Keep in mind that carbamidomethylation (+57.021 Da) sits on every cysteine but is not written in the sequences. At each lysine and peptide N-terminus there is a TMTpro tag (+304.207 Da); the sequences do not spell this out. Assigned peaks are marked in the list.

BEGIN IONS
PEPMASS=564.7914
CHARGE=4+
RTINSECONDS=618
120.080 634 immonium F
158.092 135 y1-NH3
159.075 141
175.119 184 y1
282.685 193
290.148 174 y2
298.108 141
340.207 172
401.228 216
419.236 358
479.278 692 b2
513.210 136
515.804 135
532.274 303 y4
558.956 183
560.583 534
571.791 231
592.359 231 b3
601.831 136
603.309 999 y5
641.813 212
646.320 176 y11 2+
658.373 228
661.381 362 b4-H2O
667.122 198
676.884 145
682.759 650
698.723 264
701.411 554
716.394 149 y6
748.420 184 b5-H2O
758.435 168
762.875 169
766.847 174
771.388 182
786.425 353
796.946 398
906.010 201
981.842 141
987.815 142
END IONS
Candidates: {"SSLSSAQADFNQLAELDR": "90%"}
Calculated monoisotopic mass: 2255.1354 Da
Share of listed intensity explained: 38%
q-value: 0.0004
From protein: Spectrin alpha chain, non-erythrocytic 1 (SPTAN1, Q13813)
Position in protein: 2138-2155
Taxon: Homo sapiens

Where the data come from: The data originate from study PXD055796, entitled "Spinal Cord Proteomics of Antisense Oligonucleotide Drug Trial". The sample was obtained from Homo sapiens. The sample: run type: fraction series; material: spinal cord tissue; extract: high-pH reversed-phase peptide fraction; fraction: 60. Proteolytic enzyme: trypsin. The instrument in this experiment was Orbitrap Astral; ions were fragmented by HCD.